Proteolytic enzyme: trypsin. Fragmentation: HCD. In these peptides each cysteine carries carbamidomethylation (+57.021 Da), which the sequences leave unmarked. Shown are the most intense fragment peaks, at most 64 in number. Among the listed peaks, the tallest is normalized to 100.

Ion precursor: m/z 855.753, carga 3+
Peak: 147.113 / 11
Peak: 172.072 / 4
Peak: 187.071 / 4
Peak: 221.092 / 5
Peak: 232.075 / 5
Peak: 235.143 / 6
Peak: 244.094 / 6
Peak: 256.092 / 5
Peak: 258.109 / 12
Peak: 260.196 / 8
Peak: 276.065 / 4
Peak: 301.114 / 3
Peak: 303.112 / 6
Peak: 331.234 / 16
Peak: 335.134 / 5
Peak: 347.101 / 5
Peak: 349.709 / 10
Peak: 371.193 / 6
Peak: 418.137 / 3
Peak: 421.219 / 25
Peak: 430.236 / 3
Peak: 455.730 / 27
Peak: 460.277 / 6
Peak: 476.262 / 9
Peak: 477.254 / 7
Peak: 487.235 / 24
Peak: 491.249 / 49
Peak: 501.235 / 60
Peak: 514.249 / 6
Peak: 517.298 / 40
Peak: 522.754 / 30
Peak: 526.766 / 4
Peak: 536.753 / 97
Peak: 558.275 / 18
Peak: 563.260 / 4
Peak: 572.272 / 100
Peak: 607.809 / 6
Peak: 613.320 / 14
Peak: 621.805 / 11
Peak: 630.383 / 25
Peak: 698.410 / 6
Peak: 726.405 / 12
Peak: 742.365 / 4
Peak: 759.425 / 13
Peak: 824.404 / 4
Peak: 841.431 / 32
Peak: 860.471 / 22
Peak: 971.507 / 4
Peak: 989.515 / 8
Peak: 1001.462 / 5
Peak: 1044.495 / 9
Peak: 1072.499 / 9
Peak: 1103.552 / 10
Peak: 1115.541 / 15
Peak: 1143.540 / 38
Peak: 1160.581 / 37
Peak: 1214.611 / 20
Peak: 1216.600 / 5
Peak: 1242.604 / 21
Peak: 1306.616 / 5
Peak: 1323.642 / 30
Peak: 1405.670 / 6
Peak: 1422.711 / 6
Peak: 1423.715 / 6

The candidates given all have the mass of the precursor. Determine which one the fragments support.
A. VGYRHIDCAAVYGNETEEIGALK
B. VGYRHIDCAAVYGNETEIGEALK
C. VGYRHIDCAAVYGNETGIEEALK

B
Compare the matched b and y ions: 25 for A, 27 for B and 25 for C.

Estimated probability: 99%
Fragment matches:
* 572.27 = b10²⁺
* 536.75 = b9²⁺
* 501.24 = b8²⁺
* 517.30 = y5
* 1143.54 = b10
* 1160.58 = y11
* 841.43 = b7
* 1323.64 = y12
* 630.38 = y6
* 421.22 = b7²⁺
* 860.47 = y8
* 1242.60 = b11
* 1214.61 = a11
* 331.23 = y3
* 1115.54 = a10
* 613.32 = b5
* 759.43 = y7
* 726.41 = b6
* 258.11 = int GEA
* 621.81 = b11²⁺
* 147.11 = y1
* 1103.55 = y10
* 1072.50 = b9
* 476.26 = b4
* 989.52 = y9
* 260.20 = y2
* 371.19 = int IGEA
* 514.25 = int GYRH
* 244.09 = int NE
* 303.11 = int CAA
* 1423.72 = y13+i
* 698.41 = a6
* 460.28 = y4
* 1422.71 = y13
* 1405.67 = b12
* 1306.62 = y12-NH3
* 347.10 = int DCA
* 335.13 = int YGN
* 1001.46 = b8
* 232.08 = int CA
* 221.09 = int GY
* 971.51 = y9-H2O
* 187.07 = int GE
* 824.40 = b7-NH3
* 172.07 = int GN
* 276.07 = int DC
* 418.14 = int DCAA
* 301.11 = int GNE